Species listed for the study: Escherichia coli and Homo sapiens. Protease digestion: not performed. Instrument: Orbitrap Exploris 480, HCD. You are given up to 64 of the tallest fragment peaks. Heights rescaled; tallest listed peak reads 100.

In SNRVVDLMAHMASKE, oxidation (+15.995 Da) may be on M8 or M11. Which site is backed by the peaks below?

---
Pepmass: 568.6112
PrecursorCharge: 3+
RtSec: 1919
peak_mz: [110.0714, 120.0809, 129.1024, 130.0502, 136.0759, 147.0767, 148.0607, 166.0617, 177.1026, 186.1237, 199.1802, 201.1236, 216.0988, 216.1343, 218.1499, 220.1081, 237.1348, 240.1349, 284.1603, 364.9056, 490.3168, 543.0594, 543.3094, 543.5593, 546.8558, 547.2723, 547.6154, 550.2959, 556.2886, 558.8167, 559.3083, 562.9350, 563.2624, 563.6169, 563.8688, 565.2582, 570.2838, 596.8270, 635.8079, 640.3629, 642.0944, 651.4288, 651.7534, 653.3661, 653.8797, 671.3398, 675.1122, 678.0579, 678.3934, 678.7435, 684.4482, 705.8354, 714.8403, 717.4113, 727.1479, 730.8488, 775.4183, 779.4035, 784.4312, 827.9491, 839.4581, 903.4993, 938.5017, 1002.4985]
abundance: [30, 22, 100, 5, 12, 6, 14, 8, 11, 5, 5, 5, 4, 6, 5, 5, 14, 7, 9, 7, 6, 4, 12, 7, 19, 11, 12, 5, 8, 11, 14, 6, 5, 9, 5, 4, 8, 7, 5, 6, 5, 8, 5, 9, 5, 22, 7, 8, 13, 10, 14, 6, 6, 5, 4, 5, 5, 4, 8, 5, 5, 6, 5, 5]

It sits on M8: SNRVVDLM(ox)AHMASKE. M8 accounts for y5 at 565.2582, b10²⁺ at 570.2838 and b9 at 1002.4985, which M11 cannot do.

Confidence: 99%
Peak identities:
| m/z | ion |
|---|---|
| 148.0607 | y1 +E |
| 565.2582 | y5 |
| 671.3398 | b6 |
| 784.4312 | b7 +L |
| 1002.4985 | b9 +M(ox)A |
| 570.2838 | b10²⁺ +H |
| 635.8079 | b11²⁺ +M |
| 714.8403 | b13²⁺ +AS |
| 130.0502 | y1-H2O |
| 938.5017 | b9-CH4SO |
| 705.8354 | b13-H2O²⁺ |
| 562.9350 | precursor-NH3³⁺ |
| 110.0714 | immonium H |